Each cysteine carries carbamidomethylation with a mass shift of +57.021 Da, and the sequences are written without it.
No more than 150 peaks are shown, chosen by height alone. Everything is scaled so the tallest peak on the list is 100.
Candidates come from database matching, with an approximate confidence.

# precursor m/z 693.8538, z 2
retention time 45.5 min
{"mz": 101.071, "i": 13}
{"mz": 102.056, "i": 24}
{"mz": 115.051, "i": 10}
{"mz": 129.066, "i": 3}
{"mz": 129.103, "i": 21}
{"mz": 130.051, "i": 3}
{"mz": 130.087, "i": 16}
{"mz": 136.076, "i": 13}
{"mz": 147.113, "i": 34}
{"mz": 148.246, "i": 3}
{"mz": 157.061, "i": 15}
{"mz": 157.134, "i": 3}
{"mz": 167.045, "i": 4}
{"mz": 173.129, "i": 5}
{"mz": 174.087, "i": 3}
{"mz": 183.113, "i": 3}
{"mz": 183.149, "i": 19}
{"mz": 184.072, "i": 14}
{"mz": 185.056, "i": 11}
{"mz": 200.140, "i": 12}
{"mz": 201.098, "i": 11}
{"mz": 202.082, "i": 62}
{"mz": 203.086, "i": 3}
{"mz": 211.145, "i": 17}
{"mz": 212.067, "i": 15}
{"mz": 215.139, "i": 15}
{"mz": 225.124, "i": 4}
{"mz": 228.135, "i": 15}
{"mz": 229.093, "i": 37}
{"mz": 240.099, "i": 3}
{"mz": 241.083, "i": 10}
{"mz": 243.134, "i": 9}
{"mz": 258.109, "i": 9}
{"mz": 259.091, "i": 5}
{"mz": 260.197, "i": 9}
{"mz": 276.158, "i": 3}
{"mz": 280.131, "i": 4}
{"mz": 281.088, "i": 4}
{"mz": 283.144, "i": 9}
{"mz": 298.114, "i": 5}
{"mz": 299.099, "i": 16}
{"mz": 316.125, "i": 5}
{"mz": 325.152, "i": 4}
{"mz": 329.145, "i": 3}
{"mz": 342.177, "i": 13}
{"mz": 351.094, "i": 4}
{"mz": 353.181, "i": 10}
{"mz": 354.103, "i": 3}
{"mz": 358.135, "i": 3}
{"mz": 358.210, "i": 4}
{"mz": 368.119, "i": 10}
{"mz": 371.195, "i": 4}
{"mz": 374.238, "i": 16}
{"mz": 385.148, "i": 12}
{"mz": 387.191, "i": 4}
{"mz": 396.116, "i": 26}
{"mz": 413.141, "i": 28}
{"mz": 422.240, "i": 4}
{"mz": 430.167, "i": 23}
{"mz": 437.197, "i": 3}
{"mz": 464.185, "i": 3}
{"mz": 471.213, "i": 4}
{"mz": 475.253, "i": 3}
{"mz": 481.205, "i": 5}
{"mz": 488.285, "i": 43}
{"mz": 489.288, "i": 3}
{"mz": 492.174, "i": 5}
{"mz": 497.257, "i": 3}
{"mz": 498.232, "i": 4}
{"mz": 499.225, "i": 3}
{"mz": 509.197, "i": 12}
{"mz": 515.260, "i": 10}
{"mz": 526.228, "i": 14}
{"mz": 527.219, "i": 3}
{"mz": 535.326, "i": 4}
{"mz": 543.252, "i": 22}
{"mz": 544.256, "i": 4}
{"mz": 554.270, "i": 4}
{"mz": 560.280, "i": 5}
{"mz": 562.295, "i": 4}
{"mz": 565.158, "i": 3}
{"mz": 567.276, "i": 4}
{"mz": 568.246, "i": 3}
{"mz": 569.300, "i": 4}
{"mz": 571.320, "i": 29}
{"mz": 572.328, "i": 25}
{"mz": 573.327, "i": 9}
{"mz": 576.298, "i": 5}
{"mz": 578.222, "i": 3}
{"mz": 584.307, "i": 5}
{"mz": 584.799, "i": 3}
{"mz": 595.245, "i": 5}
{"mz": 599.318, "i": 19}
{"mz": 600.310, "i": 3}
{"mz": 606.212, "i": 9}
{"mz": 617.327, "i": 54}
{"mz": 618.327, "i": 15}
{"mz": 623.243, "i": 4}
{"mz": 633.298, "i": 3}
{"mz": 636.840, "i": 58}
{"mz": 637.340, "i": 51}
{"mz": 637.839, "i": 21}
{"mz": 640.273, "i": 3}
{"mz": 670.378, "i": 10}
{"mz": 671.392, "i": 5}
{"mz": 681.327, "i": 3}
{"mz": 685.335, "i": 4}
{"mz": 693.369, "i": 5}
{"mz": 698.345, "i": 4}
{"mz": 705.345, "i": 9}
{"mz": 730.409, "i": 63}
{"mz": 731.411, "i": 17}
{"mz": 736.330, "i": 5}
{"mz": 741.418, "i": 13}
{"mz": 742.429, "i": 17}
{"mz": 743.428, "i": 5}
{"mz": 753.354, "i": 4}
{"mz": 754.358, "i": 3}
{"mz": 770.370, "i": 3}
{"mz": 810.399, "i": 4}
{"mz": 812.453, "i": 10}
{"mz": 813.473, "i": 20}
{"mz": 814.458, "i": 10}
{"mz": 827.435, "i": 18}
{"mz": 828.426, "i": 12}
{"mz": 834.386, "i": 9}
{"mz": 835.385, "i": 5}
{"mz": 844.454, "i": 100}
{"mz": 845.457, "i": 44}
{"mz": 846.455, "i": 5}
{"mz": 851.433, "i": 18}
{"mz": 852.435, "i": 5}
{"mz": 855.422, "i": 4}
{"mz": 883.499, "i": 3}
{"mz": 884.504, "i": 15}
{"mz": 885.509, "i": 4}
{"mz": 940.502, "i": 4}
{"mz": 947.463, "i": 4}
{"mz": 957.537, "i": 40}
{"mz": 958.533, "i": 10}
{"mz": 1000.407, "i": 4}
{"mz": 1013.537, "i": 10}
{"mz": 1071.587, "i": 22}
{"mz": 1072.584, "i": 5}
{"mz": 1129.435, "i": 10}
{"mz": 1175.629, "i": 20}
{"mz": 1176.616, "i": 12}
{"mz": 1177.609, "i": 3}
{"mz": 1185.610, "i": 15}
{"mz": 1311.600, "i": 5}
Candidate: SNNNLNLENNIK
Assignment confidence: 99%
Modified residues: none | Elemental formula: C56H95N19O22 | Precursor error: +2.3 ppm | Explained intensity: 54% | Backbone bonds with an ion: 10 of 11 | Observed mass: 1385.693 Da | Residues whose order the peaks leave open: S1-N2
Peak identities: imm(E) at 102.056, y1-H2O at 129.103, y1-NH3 at 130.087, y1 at 147.113, a2 at 174.087, b2-H2O at 184.072, b2-NH3 at 185.056, internal NL-CO at 200.140, internal NN-CO at 201.098, b2 at 202.082, b2 iso1 at 203.086, internal LE-CO at 215.139, internal LE-H2O at 225.124, internal NL at 228.135, internal NN at 229.093, internal LE at 243.134, y2 at 260.197, b3-H2O at 298.114, b3-NH3 at 299.099, b3 at 316.125, internal NNL at 342.177, internal ENN at 358.135, y3 at 374.238, b4-NH3 at 413.141, b4 at 430.167, y4 at 488.285, y4 iso1 at 489.288, a5 at 515.260, b5-NH3 at 526.228, b5 at 543.252, b5 iso1 at 544.256, y10-H2O(2+) at 584.307, y10-NH3(2+) at 584.799, y5-H2O at 599.318, y5 at 617.327, y5 iso1 at 618.327, b6-NH3 at 640.273, precursor-NH3(2+) at 685.335, y6 at 730.409, y6 iso1 at 731.411, b7-NH3 at 753.354, b7-NH3 iso1 at 754.358, b7 at 770.370, y7-NH3 at 827.435, y7 at 844.454, y7 iso1 at 845.457, y7 iso2 at 846.455, y8-NH3 at 940.502, y8 at 957.537, y8 iso1 at 958.533, y9 at 1071.587, y9 iso1 at 1072.584, y10 at 1185.610

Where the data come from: The sample analysed here came from Homo sapiens. Conditions of this sample: method: label-free. Proteolysis: trypsin. Fragmentation by HCD.